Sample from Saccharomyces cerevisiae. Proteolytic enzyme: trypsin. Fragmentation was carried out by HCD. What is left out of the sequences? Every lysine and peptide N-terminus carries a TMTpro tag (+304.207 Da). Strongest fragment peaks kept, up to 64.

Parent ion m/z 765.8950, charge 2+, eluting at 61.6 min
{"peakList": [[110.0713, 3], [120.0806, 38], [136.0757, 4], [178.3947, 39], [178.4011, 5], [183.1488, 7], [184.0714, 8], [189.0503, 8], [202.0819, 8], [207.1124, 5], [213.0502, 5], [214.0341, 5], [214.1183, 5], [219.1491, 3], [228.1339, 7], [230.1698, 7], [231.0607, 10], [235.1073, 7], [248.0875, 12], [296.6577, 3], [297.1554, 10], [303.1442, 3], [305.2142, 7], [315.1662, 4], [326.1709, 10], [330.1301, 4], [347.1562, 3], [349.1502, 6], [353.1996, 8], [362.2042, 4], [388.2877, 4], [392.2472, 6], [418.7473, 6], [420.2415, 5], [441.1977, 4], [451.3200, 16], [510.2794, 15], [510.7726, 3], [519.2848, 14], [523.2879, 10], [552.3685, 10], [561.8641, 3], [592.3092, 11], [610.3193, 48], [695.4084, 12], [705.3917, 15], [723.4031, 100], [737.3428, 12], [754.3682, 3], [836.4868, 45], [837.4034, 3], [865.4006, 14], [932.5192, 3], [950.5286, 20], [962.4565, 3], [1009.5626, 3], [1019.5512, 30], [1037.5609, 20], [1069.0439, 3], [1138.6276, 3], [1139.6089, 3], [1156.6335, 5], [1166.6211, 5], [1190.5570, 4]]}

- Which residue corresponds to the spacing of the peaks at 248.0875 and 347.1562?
  The gap equals 99.0687 and corresponds to valine (V), which has a residue mass of 99.0684.

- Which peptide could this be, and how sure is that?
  {"SMSILNSFVND": "99%"}

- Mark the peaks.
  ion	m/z
y2	248.0875
y3	347.1562
b1	392.2472
b2	523.2879
b3	610.3193
b4	723.4031
b5	836.4868
b6	950.5286
b7	1037.5609
y2-NH3	231.0607
y3-NH3	330.1301
b3-H2O	592.3092
b4-H2O	705.3917
b6-H2O	932.5192
b7-H2O	1019.5512
b8-H2O	1166.6211
a4	695.4084
a7	1009.5626
internal NS-H2O	184.0714
internal NS	202.0819
internal SF-CO	207.1124
internal VN	214.1183
internal LN	228.1339
internal SF	235.1073
internal LNS-H2O	297.1554
internal LNS	315.1662
internal NSF	349.1502
imm. F	120.0806
intact tag	305.2142

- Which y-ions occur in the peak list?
  y2 and y3.